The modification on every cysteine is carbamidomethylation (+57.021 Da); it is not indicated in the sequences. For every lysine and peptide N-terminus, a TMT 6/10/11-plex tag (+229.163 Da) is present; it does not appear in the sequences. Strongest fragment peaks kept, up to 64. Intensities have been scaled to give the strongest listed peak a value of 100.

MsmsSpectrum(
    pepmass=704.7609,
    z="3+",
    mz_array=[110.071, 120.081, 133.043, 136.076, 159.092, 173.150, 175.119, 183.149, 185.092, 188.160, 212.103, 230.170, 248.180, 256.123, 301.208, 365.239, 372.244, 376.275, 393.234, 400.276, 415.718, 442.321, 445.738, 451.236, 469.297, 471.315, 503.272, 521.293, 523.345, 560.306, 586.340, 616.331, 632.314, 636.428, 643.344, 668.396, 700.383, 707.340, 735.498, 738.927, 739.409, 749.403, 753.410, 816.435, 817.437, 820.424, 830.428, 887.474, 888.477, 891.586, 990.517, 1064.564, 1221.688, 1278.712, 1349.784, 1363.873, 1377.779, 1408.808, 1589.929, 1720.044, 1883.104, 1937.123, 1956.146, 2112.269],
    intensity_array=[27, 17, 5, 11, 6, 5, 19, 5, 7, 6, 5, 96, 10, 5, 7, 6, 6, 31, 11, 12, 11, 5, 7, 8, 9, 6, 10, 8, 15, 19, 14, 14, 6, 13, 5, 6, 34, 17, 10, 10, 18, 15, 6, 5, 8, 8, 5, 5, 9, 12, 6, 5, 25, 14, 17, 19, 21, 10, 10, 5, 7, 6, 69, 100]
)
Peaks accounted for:
  376.275 y1 +K
  523.345 y2 +F
  636.428 y3 +L
  735.498 y4 +V
  891.586 y6 +GV
  1363.873 y8 +KD
  1720.044 y11 +QLD
  393.234 b1 +Y
  521.293 b2 +Q
  749.403 b4 +LD
  1221.688 b6 +KD
  1278.712 b7 +G
  1377.779 b8 +V
  738.927 b9++ +V
  1589.929 b10 +L
  365.239 a1
  1349.784 a8
  2112.269 parent
  120.081 imm(F)
  136.076 imm(Y)
  230.170 tag ion
Match: YQLDKDGVVLFK
Est. probability: 99%
Chemical formula: C91[13C]12H165N18[15N]3O25
Calculated mass: 2111.2599 Da
Precursor error: +0.5 ppm
Matched intensity: 50%
Cleavages seen: 9 of 11
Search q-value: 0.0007
Protein match: Protein disulfide-isomerase (P4HB, P07237)
Taxon: Homo sapiens
Residues the ladder does not order: L3-D4, K5-D6

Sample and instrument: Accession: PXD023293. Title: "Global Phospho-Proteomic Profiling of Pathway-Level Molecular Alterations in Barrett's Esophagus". Organism: Homo sapiens. Experimental condition: material: esophageal biopsy; multiplexed: Barrett's esophagus, paired adjacent normal and non-Barrett's control biopsies. enzyme=trypsin. MS used: Q Exactive HF-X. Peaks come from MaxQuant's processed lists, in which most multiply charged fragments are given as 1+.